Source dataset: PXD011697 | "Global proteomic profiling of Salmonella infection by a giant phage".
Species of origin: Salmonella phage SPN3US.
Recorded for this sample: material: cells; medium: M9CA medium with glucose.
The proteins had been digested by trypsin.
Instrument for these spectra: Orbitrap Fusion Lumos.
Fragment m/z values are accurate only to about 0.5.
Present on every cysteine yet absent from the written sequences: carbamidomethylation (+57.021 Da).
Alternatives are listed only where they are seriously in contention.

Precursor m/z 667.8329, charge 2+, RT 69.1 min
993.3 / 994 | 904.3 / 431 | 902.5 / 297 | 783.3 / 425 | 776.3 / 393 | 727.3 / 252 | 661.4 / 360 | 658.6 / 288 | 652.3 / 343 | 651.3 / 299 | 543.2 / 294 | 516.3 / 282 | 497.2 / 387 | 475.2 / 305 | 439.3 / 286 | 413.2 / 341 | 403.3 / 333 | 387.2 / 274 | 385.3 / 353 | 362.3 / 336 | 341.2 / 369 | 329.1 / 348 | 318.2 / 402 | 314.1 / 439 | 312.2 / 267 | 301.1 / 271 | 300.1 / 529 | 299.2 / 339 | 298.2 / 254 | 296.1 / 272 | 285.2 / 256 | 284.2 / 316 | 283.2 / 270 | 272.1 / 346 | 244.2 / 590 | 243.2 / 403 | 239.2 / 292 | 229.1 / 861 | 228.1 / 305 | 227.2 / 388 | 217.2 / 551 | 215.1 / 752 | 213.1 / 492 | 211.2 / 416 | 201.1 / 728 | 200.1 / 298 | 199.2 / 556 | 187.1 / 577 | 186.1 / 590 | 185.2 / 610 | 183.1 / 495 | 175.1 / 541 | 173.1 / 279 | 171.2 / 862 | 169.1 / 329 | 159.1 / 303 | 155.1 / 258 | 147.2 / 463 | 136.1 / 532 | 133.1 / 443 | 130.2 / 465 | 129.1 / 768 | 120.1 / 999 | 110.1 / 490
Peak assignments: 147.2 = y1+; 362.3 = y3+; 475.2 = y4+; 661.4 = y5+; 776.3 = y6+; 904.3 = y7+; 217.2 = b2+; 318.2 = b3+; 129.1 = y1-H2O+; 199.2 = b2-H2O+; 300.1 = b3-H2O+; 413.2 = b4-H2O+; 658.6 = precursor-H2O++; 159.1 = immonium W
Best candidate: TDTLQDWLNTK
Match probability: 99%
Lower-ranked matches: n/a
Modifications: none
Formula: C58H91N15O21
Monoisotopic mass: 1333.6514 Da
Backbone bonds with an ion: 8 of 10
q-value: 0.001
Measured neutral mass: 1333.651 Da
Residues whose order the peaks leave open: T1-D2, N9-T10